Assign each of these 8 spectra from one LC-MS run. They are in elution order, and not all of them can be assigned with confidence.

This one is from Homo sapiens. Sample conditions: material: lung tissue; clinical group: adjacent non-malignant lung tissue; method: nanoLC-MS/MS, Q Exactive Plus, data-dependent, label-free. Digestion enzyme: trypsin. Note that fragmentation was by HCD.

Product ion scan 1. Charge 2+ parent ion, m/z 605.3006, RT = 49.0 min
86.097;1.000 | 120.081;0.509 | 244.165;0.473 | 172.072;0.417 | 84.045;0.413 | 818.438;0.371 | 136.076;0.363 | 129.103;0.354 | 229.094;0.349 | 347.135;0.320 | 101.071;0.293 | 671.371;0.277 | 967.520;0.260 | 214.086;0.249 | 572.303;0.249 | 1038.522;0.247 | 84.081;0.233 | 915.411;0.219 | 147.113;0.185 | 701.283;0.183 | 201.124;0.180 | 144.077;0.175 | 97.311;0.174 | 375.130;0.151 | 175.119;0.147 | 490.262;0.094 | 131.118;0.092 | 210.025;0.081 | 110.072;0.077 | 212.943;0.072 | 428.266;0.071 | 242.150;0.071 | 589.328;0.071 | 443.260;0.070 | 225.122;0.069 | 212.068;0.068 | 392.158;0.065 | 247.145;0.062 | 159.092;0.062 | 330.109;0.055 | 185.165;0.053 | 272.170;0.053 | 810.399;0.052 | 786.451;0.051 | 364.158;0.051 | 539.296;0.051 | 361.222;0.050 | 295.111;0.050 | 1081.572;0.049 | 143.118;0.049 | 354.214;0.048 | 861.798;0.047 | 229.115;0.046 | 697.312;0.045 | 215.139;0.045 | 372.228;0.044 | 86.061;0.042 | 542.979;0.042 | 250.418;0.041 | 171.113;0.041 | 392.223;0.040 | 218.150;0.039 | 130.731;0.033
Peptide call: [Carbamyl]-QGYFVEAQPK
Confidence: secure, 99%
Annotation: {"147.113": "y1", "244.165": "y2", "372.228": "y3", "443.260": "y4", "572.303": "y5", "671.371": "y6", "818.438": "y7", "1038.522": "y9", "172.072": "b1", "229.094": "b2", "392.158": "b3", "129.103": "y1-H2O", "354.214": "y3-H2O", "212.068": "b2-NH3", "375.130": "b3-NH3", "144.077": "a1", "364.158": "a3", "247.145": "int(FV)", "84.045": "imm. E-H2O", "84.081": "imm. K-NH3", "101.071": "imm. Q", "120.081": "imm. F", "136.076": "imm. Y"}

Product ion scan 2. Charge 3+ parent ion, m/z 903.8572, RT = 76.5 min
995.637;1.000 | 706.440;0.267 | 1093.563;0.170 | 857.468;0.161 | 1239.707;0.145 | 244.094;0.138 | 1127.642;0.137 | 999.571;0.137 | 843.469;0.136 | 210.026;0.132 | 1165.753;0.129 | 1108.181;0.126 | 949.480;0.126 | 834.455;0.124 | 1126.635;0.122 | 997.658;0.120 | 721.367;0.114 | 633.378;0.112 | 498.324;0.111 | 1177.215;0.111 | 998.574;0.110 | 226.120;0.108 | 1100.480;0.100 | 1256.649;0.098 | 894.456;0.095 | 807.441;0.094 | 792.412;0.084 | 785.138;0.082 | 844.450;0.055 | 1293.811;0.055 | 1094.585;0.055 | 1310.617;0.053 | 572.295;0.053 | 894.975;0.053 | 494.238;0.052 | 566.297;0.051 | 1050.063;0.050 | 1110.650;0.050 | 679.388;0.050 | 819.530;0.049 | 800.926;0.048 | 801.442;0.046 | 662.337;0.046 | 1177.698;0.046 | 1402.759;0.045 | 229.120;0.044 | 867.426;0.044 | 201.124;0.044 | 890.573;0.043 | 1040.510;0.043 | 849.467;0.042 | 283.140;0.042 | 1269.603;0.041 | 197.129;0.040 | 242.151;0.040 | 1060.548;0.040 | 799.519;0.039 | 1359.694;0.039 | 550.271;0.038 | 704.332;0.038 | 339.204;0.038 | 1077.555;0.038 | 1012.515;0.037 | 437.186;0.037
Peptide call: NELHNLLDKPQLQGIPVLVLGNKR selected as M+1
Confidence: probable, 90%
Annotation: {"799.519": "y7", "995.637": "y9", "498.324": "y9++", "1165.753": "y11", "1293.811": "y12", "1108.181": "y20++", "244.094": "b2", "494.238": "b4", "721.367": "b6", "834.455": "b7", "949.480": "b8", "1077.555": "b9", "800.926": "b14++", "857.468": "b15++", "704.332": "b6-NH3", "1060.548": "b9-NH3", "792.412": "b14-NH3++", "197.129": "int(PV)", "201.124": "int(LD-CO)", "226.120": "int(PQ)", "229.120": "int(LD)", "242.151": "int(QL)", "339.204": "int(PQL)"}

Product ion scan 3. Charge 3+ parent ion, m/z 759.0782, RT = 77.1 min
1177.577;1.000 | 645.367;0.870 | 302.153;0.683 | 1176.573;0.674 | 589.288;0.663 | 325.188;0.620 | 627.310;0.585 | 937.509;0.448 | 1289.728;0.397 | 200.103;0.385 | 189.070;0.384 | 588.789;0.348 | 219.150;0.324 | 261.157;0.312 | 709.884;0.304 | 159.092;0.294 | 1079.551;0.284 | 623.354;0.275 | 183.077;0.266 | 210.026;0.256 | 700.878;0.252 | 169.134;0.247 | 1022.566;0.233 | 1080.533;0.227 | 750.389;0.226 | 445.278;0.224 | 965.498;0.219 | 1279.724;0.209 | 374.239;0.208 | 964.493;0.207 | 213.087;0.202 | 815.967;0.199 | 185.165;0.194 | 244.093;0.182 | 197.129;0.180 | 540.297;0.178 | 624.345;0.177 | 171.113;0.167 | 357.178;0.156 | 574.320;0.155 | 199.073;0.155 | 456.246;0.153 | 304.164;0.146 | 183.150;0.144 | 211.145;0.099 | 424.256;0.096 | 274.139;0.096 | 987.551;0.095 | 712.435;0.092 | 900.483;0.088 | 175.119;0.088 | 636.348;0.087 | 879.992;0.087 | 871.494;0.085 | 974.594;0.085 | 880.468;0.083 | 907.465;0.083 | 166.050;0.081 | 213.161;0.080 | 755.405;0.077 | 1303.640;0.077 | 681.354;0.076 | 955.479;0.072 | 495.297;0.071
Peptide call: MGLVDQLVEPLGPGLKPPEER selected as M+1
Confidence: probable, 90%
Annotation: {"175.119": "y1", "304.164": "y2", "627.310": "y5", "755.405": "y6", "1022.566": "y9", "540.297": "y10++", "1289.728": "y12", "645.367": "y12++", "709.884": "y13++", "815.967": "y15++", "879.992": "y16++", "937.509": "y17++", "189.070": "b2", "302.153": "b3", "700.878": "y13-H2O++", "325.188": "int(LGPG)", "357.178": "int(DQL)", "456.246": "int(LVDQ)"}

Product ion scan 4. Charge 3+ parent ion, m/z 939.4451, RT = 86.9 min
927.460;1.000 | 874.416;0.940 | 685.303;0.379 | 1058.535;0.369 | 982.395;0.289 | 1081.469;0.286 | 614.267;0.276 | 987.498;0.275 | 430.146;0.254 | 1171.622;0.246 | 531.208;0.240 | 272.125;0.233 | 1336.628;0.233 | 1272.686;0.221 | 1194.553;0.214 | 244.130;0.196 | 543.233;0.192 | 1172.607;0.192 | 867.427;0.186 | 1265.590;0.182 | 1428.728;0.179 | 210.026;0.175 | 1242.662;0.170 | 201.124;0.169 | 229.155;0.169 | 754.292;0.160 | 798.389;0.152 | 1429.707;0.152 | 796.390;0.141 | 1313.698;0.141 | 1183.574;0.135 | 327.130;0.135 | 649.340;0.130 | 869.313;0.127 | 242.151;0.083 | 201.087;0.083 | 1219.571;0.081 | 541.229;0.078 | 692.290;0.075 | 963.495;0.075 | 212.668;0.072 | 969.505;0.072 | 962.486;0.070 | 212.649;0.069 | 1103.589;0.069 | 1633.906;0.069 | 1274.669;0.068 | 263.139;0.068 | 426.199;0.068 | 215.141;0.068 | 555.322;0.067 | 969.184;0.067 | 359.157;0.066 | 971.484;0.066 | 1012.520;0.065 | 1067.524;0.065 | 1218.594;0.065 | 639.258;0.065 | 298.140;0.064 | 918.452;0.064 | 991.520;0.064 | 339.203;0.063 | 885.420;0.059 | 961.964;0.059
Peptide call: [Carbamyl]-N[Deamidated]ISDGFDGIPDNVDAALALPAHSYSGR
Confidence: probable, 90%
Annotation: {"874.416": "y8", "987.498": "y9", "1058.535": "y10", "1171.622": "y11", "1242.662": "y12", "1313.698": "y13", "1428.728": "y14", "927.460": "y18++", "1012.520": "y20++", "272.125": "b2", "359.157": "b3", "531.208": "b5", "969.505": "y9-H2O", "918.452": "y18-H2O++", "244.130": "a2", "201.124": "int(IS)", "327.130": "int(PDN)", "426.199": "int(PDNV)", "541.229": "int(PDNVD)"}

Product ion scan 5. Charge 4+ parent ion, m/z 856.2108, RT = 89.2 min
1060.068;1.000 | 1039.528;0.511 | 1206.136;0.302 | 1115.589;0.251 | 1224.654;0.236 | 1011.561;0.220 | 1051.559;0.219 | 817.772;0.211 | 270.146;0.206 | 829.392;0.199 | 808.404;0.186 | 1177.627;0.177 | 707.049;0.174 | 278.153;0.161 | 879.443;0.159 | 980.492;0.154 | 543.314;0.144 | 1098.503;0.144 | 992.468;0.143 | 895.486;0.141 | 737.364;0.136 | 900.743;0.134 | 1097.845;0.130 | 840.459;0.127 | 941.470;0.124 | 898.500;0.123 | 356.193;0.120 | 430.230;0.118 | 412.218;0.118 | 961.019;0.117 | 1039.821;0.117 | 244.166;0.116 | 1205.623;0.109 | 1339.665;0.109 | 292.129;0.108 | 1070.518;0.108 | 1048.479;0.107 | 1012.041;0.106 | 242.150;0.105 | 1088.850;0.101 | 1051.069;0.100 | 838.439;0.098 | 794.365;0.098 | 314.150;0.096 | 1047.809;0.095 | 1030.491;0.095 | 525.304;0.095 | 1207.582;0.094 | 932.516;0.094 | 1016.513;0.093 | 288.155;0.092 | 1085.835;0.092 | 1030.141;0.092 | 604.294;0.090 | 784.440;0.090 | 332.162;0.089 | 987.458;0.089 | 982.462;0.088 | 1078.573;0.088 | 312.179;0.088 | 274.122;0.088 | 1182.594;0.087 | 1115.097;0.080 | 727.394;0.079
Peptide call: STVAALLQNLYQPTGGQLLLDGKPLPQYEHR selected as M+1
Confidence: favoured, 70%
Lower-ranked matches: STVAALLQNLYQ[Deamidated]PTGGQLLLDGKPLPQYEHR (outside chance, 10%)
Annotation (top candidate): {"312.179": "y2", "604.294": "y4", "829.392": "y6", "1039.528": "y8", "1224.654": "y10", "1339.665": "y11", "932.516": "y16++", "961.019": "y17++", "1011.561": "y18++", "1060.068": "y19++", "707.049": "y19+++", "1205.623": "y21++", "288.155": "b3", "430.230": "b5", "543.314": "b6", "898.500": "b9", "895.486": "y15-NH3++", "1051.069": "y19-H2O++", "1051.559": "y19-NH3++", "1115.097": "y20-H2O++", "1115.589": "y20-NH3++", "270.146": "b3-H2O", "412.218": "b5-H2O", "525.304": "b6-H2O", "242.150": "int(LQ)", "292.129": "int(YQ)", "356.193": "int(LQN)"}

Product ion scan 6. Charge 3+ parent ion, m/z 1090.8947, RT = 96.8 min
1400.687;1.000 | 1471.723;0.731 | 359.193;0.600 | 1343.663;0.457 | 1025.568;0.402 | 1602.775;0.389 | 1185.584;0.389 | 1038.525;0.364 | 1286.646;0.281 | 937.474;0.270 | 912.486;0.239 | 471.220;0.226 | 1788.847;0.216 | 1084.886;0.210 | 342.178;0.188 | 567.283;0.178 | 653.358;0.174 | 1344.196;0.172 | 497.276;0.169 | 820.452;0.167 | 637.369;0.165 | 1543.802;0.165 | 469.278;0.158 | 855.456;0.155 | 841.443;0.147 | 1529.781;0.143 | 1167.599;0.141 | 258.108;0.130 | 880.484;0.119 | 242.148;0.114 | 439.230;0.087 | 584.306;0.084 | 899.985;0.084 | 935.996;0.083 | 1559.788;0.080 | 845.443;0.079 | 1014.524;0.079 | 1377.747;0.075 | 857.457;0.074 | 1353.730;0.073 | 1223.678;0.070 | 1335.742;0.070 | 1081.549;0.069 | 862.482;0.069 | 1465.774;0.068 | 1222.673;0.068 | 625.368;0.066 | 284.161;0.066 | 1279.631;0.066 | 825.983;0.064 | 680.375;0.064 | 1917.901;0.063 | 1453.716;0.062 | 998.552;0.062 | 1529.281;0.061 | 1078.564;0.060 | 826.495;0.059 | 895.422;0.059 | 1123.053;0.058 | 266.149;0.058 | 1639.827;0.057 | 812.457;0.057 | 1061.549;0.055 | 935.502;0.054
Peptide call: NVQELKEAIKSLQWMAGGTFTGEALQYTR selected as M+1
Confidence: probable, 90%
Annotation: {"439.230": "y3", "567.283": "y4", "680.375": "y5", "937.474": "y8", "1038.525": "y9", "1185.584": "y10", "1286.646": "y11", "1343.663": "y12", "1400.687": "y13", "1471.723": "y14", "1602.775": "y15", "1788.847": "y16", "1123.053": "y20++", "1279.631": "y23++", "342.178": "b3", "471.220": "b4", "584.306": "b5", "841.443": "b7", "912.486": "b8", "1025.568": "b9", "899.985": "b15++", "935.502": "b16++", "1167.599": "y10-H2O", "1453.716": "y14-H2O", "1222.673": "b11-H2O", "1223.678": "b11-NH3", "1084.886": "parent-NH3+++", "258.108": "int(QE)", "935.996": "b16++ 13C"}

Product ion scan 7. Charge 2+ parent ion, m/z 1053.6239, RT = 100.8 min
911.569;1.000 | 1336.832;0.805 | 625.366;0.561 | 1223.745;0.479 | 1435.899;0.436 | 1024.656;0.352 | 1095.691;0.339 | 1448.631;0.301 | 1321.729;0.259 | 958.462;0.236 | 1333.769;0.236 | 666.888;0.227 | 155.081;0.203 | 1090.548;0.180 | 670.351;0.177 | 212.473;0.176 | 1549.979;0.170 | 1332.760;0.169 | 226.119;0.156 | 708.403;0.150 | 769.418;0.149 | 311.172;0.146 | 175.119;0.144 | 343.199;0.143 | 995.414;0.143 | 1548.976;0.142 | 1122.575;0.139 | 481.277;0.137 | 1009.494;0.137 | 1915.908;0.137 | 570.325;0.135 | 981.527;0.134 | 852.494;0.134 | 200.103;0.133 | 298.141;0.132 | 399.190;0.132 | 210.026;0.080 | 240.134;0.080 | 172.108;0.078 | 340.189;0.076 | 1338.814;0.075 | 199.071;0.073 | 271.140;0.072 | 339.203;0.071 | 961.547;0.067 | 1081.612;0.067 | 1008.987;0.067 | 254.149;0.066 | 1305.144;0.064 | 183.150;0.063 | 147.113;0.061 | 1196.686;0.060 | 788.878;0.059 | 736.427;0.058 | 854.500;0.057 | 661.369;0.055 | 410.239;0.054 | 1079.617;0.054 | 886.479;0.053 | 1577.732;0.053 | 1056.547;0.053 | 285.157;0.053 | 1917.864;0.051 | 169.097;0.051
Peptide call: AQASAQLVIQALPSVLINIR selected as M+1
Confidence: probable, 90%
Annotation: {"175.119": "y1", "911.569": "y8", "1024.656": "y9", "1095.691": "y10", "1223.745": "y11", "1336.832": "y12", "1435.899": "y13", "1548.976": "y14", "200.103": "b2", "271.140": "b3", "670.351": "b7", "769.418": "b8", "1081.612": "b11", "172.108": "a2", "410.239": "int(QALP)", "1549.979": "y14 13C"}

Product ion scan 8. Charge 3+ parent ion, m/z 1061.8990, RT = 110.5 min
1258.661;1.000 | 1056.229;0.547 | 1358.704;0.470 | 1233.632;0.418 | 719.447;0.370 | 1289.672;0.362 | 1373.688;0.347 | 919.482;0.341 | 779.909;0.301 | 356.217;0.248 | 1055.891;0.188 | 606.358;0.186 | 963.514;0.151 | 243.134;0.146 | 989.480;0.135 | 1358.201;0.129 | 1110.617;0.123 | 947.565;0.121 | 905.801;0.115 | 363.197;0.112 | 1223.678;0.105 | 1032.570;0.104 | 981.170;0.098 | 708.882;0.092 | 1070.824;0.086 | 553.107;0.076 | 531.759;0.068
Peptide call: ELLLHLIDYLVTSDGKDPEITNLIN[Deamidated]STR
Confidence: favoured, 65%
Lower-ranked matches: ELLLHLIDYLVTSDGKDPEITN[Deamidated]LINSTR (outside chance, 25%)
Annotation (top candidate): {"363.197": "y3", "919.482": "y8", "1032.570": "y9", "1258.661": "y11", "1373.688": "y12", "779.909": "y14++", "1289.672": "y23++", "1358.201": "y24++", "243.134": "b2", "356.217": "b3", "606.358": "b5", "719.447": "b6", "947.565": "b8", "1110.617": "b9", "963.514": "b17++", "1055.891": "parent-H2O+++", "1056.229": "parent-NH3+++"}